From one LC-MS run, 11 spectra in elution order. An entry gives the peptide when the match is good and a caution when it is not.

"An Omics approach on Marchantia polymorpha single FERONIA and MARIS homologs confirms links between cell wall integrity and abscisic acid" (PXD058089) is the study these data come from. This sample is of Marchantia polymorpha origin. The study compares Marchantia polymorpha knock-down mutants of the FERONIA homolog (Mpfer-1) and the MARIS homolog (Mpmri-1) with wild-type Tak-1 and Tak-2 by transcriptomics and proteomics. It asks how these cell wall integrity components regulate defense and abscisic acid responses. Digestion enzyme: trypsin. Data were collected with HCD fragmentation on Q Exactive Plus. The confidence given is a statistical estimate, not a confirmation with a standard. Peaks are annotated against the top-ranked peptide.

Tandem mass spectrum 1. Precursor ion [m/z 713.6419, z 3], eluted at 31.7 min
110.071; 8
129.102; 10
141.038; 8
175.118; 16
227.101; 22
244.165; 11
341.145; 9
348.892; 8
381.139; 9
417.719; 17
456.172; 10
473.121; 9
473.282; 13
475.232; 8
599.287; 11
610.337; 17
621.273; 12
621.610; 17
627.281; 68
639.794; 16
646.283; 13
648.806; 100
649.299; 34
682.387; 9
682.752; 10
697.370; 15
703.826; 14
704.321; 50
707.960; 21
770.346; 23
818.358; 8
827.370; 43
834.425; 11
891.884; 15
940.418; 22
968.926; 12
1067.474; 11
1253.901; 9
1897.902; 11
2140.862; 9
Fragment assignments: y1 175.118, y4 473.282, y5 610.337, y6 697.370, y7 834.425, y7++ 417.719, y8++ 475.232, y11++ 648.806, y13++ 770.346, y14++ 827.370, y15++ 891.884, y16++ 940.418, y16+++ 627.281, y17++ 968.926, y17+++ 646.283, y11-H2O++ 639.794, y12-H2O++ 703.826, y12-NH3++ 704.321, y14-H2O++ 818.358, parent-NH3+++ 707.960, PE internal 227.101, PEN internal 341.145, PEND internal 456.172, imm. H 110.071
Ranked matches:
#1 SN(deam)GPENDQPYSDHSHGIQR | good, 90%

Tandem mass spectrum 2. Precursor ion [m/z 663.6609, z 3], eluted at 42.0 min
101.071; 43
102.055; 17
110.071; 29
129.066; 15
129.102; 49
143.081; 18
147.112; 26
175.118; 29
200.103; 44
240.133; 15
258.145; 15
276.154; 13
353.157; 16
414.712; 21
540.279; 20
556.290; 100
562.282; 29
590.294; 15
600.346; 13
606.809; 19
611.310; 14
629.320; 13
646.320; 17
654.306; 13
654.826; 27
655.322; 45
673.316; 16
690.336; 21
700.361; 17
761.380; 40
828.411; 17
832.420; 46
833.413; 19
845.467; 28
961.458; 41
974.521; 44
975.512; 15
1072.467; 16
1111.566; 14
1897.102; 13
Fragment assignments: y1 147.112, y2 276.154, y5 562.282, y6 690.336, y7 761.380, y8 832.420, y9 961.458, b2 258.145, b7 629.320, b8 700.361, b9 828.411, b9++ 414.712, y1-H2O 129.102, y6-NH3 673.316, b2-H2O 240.133, b6-H2O 540.279, b7-H2O 611.310, a1 102.055, imm. Q 101.071
Ranked matches:
#1 EKASAAAAQAQEAAQSAQEK picked at isotope +1 | firm, 99%

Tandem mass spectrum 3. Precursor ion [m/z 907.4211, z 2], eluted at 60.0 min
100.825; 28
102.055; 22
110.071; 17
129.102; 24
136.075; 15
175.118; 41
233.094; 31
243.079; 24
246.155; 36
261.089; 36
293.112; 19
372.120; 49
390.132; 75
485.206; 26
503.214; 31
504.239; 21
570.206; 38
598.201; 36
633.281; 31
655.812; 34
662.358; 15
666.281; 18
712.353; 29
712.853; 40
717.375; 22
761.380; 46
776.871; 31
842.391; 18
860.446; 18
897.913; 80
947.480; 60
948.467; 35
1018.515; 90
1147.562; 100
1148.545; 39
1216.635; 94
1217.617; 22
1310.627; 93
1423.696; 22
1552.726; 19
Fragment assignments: y1 175.118, y2 246.155, y4 504.239, y5 633.281, y6 761.380, y7 860.446, y8 947.480, y9 1018.515, y10 1147.562, y11 1310.627, y11++ 655.812, y12 1423.696, y12++ 712.353, y13 1552.726, y13++ 776.871, y14++ 842.391, b2 261.089, b3 390.132, b4 503.214, b5 666.281, b2-H2O 243.079, b3-H2O 372.120, b4-H2O 485.206, a1 102.055, a2 233.094, parent-H2O++ 897.913, YE internal 293.112, imm. Y 136.075, y12++ isotope 712.853
Ranked matches:
#1 EMELYEASVKEEEAR picked at isotope +1 | firm, 99%

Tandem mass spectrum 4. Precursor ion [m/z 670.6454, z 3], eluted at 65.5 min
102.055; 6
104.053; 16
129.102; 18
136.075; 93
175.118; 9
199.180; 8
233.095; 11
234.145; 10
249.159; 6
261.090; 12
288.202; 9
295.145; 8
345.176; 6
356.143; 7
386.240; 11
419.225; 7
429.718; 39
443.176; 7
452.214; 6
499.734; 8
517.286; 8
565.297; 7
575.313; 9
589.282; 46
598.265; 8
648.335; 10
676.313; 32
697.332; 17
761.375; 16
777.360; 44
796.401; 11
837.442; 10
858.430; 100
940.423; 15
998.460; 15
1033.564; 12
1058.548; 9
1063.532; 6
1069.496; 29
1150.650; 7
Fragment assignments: y2 234.145, y5 589.282, y5++ 295.145, y6 676.313, y7 777.360, y8 940.423, b2 261.090, b5 598.265, b6 697.332, b7 796.401, b9 998.460, b9++ 499.734, b10 1069.496, y1-H2O 129.102, y3-H2O 345.176, a2 233.095, PEE internal 356.143, SPEE internal 443.176, imm. E 102.055, imm. M 104.053, imm. Y 136.075
Ranked matches:
#1 MELSHVVSDAYTSPEESK picked at isotope +1 | firm, 99%

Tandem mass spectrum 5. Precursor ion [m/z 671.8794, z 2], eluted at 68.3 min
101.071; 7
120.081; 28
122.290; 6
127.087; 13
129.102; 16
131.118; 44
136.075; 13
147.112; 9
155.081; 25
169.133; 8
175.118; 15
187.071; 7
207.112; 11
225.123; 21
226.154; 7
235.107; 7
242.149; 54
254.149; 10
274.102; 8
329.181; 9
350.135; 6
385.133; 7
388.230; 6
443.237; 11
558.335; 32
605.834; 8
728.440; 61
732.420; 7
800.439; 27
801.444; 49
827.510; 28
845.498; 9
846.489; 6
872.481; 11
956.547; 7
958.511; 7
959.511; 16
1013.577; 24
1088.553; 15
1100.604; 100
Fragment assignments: y1 175.118, y3 388.230, y5 558.335, y7 728.440, y8 827.510, y9 956.547, y10 1013.577, y11 1100.604, b2 242.149, b3 329.181, y12-H2O++ 605.834, b2-NH3 225.123, GE internal 187.071, SGE internal 274.102, imm. Q 101.071
Ranked matches:
#1 LQSGEVGIGLNVR picked at isotope +1 | firm, 99%

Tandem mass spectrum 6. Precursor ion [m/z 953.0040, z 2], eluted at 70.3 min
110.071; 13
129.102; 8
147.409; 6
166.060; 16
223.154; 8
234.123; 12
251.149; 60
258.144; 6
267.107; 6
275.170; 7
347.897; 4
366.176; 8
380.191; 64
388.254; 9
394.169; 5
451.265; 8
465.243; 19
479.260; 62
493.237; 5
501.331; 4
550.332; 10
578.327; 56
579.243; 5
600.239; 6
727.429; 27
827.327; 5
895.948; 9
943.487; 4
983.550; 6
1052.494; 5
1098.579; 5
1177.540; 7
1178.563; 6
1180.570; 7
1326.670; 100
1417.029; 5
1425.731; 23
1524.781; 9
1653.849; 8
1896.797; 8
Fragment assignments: y2 275.170, y3 388.254, y4 501.331, y6 727.429, y8 983.550, y9 1098.579, y11 1326.670, y12 1425.731, y13 1524.781, y14 1653.849, y15++ 895.948, b2 251.149, b3 380.191, b4 479.260, b5 578.327, y1-H2O 129.102, y2-NH3 258.144, a2 223.154, a4 451.265, a5 550.332, parent-H2O++ 943.487, HE internal 267.107, HEV internal 366.176, HEVV internal 465.243, PMDQQ internal 600.239, imm. H 110.071
Ranked matches:
#1 IHEVVPMDQQPELLQK picked at isotope +1 | firm, 99%

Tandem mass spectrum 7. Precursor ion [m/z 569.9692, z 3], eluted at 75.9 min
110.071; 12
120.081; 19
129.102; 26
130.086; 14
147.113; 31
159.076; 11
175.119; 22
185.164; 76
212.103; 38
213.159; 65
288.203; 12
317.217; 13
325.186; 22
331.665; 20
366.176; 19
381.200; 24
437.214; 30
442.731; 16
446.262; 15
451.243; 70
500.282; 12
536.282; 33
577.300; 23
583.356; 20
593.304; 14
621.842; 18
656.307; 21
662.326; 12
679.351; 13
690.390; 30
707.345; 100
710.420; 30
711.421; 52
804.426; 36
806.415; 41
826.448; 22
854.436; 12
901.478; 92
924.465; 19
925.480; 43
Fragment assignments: y1 147.113, y3 317.217, y4 446.262, y5 577.300, y6 690.390, y7 804.426, y8 901.478, y8++ 451.243, b3 366.176, b4 437.214, b5 536.282, b6 593.304, b7 707.345, b8 806.415, y1-H2O 129.102, y1-NH3 130.086, y8-NH3++ 442.731, a7 679.351, PN internal 212.103, PNL internal 325.186, PNLMEA internal 656.307, imm. H 110.071
Ranked matches:
#1 LDHAVGNVPNLMEAVK picked at isotope +1 | firm, 99%

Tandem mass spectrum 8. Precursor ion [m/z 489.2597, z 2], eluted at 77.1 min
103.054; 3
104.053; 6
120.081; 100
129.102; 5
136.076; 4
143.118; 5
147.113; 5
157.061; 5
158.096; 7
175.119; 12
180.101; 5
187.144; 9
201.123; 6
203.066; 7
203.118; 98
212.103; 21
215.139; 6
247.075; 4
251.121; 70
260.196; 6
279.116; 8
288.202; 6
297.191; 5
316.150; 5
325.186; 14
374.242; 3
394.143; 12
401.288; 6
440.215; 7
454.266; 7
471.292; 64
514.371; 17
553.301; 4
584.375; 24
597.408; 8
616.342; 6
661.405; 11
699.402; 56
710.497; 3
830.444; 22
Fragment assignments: y1 147.113, y2 260.196, y3 374.242, y4 471.292, y5 584.375, y6 699.402, y7 830.444, b2 279.116, b3 394.143, y1-H2O 129.102, y4-NH3 454.266, a2 251.121, PN internal 212.103, MD internal 247.075, LPN internal 325.186, DLPN internal 440.215, imm. M 104.053, imm. F 120.081
Ranked matches:
#1 FMDLPNIK | firm, 99%

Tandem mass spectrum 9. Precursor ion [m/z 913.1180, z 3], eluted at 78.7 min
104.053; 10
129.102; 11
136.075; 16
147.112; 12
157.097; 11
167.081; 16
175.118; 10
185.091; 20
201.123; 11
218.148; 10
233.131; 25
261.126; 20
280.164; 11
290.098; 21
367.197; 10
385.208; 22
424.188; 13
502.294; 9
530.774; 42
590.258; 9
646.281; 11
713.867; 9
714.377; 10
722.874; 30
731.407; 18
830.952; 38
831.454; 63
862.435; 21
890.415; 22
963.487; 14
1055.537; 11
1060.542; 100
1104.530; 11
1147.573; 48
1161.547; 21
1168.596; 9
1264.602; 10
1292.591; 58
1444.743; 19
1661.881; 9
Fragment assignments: y1 147.112, y9 1055.537, y15 1661.881, y15++ 831.454, b2 261.126, b3 424.188, y1-H2O 129.102, y21-H2O++ 1147.573, a2 233.131, imm. M 104.053, imm. Y 136.075
Ranked matches:
#1 M(ox)LYQSSYGQPPN(deam)LALSQSQIDHLK picked at isotope +2 | tentative, 50%
#2 anything else | tentative, 50%

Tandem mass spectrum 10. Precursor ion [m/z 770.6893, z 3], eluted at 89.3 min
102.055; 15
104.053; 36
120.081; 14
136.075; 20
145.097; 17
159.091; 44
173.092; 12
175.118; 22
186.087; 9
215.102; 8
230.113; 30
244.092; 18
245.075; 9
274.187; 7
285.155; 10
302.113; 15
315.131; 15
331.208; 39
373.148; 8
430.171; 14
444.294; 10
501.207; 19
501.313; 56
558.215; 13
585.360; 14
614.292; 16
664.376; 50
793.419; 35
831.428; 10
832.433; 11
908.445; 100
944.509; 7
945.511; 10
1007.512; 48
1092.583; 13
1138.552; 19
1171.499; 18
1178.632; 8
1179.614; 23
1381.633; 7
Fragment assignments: y1 175.118, y2 274.187, y3 331.208, y4 444.294, y5 501.313, y6 664.376, y7 793.419, y8 908.445, y9 1007.512, y10 1138.552, y12 1381.633, b4 430.171, b5 501.207, b6 614.292, b11 1171.499, NA internal 186.087, VD internal 215.102, EN internal 244.092, DE internal 245.075, WD internal 302.113, NAE internal 315.131, AWD internal 373.148, imm. E 102.055, imm. M 104.053, imm. Y 136.075, imm. W 159.091
Ranked matches:
#1 GAWDAINAENEMVDEYGIGVR picked at isotope +1 | firm, 99%

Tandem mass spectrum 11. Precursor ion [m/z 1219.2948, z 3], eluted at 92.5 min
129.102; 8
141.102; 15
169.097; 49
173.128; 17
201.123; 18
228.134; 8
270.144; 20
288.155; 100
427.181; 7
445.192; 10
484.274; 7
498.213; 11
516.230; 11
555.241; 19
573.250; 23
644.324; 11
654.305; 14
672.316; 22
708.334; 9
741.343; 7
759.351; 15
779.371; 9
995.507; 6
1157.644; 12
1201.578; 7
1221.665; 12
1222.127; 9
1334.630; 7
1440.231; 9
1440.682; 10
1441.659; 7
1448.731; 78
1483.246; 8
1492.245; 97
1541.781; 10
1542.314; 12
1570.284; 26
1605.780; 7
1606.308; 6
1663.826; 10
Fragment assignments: y11 1157.644, y23++ 1221.665, y27++ 1448.731, y28++ 1492.245, y29++ 1541.781, b2 201.123, b4 445.192, b5 516.230, b6 573.250, b7 672.316, b8 759.351, y1-H2O 129.102, y27-NH3++ 1440.231, y28-H2O++ 1483.246, b4-H2O 427.181, b5-H2O 498.213, b6-H2O 555.241, b7-H2O 654.305, b8-H2O 741.343, a2 173.128, a7 644.324, IN internal 228.134
Ranked matches:
#1 SLEDAGVSPEEVNYINAHATSTIVGDLAEVNALKK picked at isotope +1 | tentative, 60%
#2 anything else | tentative, 40%